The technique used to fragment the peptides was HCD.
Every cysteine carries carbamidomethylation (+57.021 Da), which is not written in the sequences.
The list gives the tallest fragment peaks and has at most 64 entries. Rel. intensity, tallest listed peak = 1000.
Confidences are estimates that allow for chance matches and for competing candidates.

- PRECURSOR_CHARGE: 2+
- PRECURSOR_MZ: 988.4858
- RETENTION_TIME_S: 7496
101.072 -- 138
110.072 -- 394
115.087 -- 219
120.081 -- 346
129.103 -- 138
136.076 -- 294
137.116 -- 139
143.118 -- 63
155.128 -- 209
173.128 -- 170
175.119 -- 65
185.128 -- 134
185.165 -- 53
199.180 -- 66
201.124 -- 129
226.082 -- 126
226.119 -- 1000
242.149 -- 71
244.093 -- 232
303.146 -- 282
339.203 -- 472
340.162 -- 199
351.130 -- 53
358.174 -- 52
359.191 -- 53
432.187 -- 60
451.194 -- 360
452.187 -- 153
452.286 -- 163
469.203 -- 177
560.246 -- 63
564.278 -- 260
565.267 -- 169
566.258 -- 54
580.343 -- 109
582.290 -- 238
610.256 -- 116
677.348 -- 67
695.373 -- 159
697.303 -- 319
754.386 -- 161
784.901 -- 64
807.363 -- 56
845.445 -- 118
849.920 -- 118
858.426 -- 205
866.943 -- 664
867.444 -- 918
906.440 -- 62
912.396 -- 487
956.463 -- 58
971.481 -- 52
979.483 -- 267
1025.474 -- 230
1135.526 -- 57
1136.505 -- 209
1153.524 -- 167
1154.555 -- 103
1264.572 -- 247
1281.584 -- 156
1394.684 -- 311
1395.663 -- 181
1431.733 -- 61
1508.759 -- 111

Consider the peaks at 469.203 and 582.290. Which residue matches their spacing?
The distance between the peaks is 113.087, which fits the residue mass of leucine or isoleucine (L/I), 113.084.

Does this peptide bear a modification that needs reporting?
No modification to report.

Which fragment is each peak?
imm(Q): 101.072
imm(H): 110.072
imm(F): 120.081
int. IS-CO: 173.128
int. IS: 201.124
b(2)-H2O+: 226.082
int. PQ: 226.119
int. QL: 242.149
b(2)+: 244.093
y(2)+: 303.146
int. PQL: 339.203
int. NPQ: 340.162
y(3)+: 432.187
b(4)-H2O+: 451.194
int. PQLL: 452.286
b(4)+: 469.203
y(4)+: 560.246
b(5)-H2O+: 564.278
b(5)-NH3+: 565.267
int. PQLLQ: 580.343
b(5)+: 582.290
b(6)+: 695.373
y(5)+: 697.303
y(12)++: 754.386
y(6)-H2O+: 807.363
y(14)-NH3++: 858.426
y(14)++: 866.943
y(14)++ iso1: 867.444
y(7)+: 912.396
p-H2O++: 979.483
y(8)+: 1025.474
y(9)-H2O+: 1135.526
y(9)-NH3+: 1136.505
y(10)-NH3+: 1264.572
y(10)+: 1281.584
y(11)+: 1394.684

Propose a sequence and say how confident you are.
ENPQLLQQISQHQEHF
Confidence in the match: 0.99

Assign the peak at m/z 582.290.
The peak at m/z 582.290 is b(5)+: the first 5 residues (ENPQL), charge 1+.

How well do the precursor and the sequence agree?
The mass error is +1.1 ppm, as the calculated m/z is 988.4847.

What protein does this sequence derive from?
UV excision repair protein RAD23 homolog B (RAD23B, P54727), residues 309 to 324.